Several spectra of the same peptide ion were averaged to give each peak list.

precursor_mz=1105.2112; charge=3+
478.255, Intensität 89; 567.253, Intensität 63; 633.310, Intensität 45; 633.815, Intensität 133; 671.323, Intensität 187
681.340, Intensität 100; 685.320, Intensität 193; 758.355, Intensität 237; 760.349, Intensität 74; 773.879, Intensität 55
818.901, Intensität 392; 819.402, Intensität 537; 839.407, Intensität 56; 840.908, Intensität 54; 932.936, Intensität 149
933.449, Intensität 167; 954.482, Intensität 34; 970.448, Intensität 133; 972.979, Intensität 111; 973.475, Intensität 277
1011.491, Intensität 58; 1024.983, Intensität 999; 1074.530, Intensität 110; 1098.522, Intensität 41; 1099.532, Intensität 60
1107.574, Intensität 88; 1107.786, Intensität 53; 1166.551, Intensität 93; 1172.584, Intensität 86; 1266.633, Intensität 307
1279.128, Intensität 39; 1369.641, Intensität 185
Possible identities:
1) PSPPVSSGSSSPVVPSPMPGLPSSSGPVSPAPC(+57.02)AR, probability 0.90
Mods: carbamidomethylation on C33
Calculated monoisotopic mass: 3312.6119 Da
Share of listed intensity explained: 74%
Bonds covered: 12 of 34
Order not shown by the fragments: P1-V5, S6-S11, P12-V13, P15-S16, P17-M18, P19-L21, P22-S24, P27-V28, P30-R35
Annotated peaks: 478.26: b(5), 567.25: internal PSPMPG, 671.32: y(6), 685.32: y(14)++, 758.36: y(7), 818.90: y(17)++, 819.40: y(17)++ isotope, 839.41: y(8)-H2O, 932.94: y(19)++, 933.45: y(19)++ isotope, 954.48: y(9), 970.45: b(11), 1011.49: y(10), 1024.98: y(21)++, 1074.53: y(22)++, 1098.52: y(11), 1099.53: parent-NH3+++, 1166.55: b(13), 1172.58: y(24)++, 1369.64: y(14)

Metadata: The origin of the sample is Zea mays. The peptide ions were fragmented by CID.